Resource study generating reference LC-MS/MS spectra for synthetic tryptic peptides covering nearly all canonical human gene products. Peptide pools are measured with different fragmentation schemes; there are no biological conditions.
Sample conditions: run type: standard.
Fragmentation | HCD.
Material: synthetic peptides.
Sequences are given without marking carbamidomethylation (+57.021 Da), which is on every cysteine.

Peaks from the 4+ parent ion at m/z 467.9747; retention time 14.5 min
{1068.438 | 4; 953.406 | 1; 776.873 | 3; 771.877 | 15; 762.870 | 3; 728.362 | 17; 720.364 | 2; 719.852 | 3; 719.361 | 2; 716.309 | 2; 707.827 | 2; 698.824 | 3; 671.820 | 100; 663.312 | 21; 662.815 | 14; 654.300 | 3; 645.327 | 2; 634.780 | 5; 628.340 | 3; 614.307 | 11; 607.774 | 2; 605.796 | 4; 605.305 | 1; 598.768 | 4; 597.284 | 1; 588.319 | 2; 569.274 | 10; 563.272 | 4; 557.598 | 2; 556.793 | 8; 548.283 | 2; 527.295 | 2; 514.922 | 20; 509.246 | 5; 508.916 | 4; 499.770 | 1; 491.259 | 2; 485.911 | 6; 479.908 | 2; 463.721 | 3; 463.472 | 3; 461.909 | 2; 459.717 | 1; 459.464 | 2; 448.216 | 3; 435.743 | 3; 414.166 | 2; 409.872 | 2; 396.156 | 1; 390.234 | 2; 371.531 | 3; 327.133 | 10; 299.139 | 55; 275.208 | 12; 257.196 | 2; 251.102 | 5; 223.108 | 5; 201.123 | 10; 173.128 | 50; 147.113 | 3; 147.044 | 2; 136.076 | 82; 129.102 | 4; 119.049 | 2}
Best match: YYSIDDNQNKTHDKK
Posterior probability: 99%
Not ruled out: none
Modified residues: none; Mass error: -0.2 ppm; Share of listed intensity explained: 89%; Cleavages seen: 13 of 14; Residues the ladder does not order: N9-K10
Assignments: 129.10 = y1-H2O, 136.08 = imm(Y), 147.11 = y1, 173.13 = internal-SI-CO, 201.12 = internal-SI, 223.11 = internal-YS-CO, 251.10 = internal-YS, 257.20 = y2-H2O, 275.21 = y2, 299.14 = a2, 327.13 = b2, 371.53 = y9+++, 390.23 = y3, 396.16 = b3-H2O, 409.87 = y10+++, 414.17 = b3, 435.74 = y7++, 448.22 = y11+++, 463.47 = parent-H2O++++, 463.72 = parent-NH3++++, 485.91 = y12+++, 491.26 = y8-NH3++, 499.77 = y8++, 514.92 = y13+++, 527.30 = y4, 548.28 = y9-NH3++, 556.79 = y9++, 569.27 = y14+++, 605.31 = y10-H2O++, 605.80 = y10-NH3++, 614.31 = y10++, 628.34 = y5, 662.82 = y11-H2O++, 663.31 = y11-NH3++, 671.82 = y11++, 719.36 = y12-H2O++, 719.85 = y12-NH3++, 728.36 = y12++, 762.87 = y13-H2O++, 771.88 = y13++